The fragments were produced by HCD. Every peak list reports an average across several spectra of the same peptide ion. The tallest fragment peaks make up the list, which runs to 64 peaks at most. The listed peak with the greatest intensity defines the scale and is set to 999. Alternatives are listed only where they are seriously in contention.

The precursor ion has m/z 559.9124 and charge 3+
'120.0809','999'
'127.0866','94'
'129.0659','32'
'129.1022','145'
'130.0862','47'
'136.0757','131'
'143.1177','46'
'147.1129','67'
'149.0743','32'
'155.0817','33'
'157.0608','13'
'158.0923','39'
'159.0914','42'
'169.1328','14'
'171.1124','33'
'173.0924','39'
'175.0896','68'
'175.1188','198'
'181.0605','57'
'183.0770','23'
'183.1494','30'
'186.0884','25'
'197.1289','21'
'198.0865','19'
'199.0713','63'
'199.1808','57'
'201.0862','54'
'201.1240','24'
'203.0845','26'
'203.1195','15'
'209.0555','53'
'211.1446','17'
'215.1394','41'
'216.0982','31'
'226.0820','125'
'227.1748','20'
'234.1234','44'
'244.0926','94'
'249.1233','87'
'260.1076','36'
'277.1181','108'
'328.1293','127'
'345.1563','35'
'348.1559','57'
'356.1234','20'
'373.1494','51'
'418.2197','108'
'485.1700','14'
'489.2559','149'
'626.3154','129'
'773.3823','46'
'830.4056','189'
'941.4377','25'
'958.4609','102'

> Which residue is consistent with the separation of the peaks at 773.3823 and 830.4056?
Between the peaks lies a gap of 57.0233, matching glycine (G), for which the residue mass is 57.0215.

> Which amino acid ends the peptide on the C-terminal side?
It is arginine (R).

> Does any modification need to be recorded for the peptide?
Yes, it has cyclisation to pyroglutamate on E1 and oxidation on M6.

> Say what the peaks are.
175.1188: y1 | 418.2197: y3 | 489.2559: y4 | 626.3154: y5 | 773.3823: y6 | 830.4056: y7 | 958.4609: y8 | 226.0820: b2 | 373.1494: b3 | 158.0923: y1-NH3 | 941.4377: y8-NH3 | 209.0555: b2-NH3 | 356.1234: b3-NH3 | 485.1700: b4-NH3 | 198.0865: a2 | 345.1563: a3 | 129.0659: int(AG) | 173.0924: int(EA-CO) | 183.0770: int(EA-H2O) | 186.0884: int(QG) | 201.0862: int(EA) | 249.1233: int(FE-CO) | 277.1181: int(FE) | 348.1559: int(FEA) | 120.0809: imm(F) | 159.0914: imm(W)

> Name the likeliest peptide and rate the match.
E(pyro)NFEAM(ox)QGFHAGWR
How sure: very strong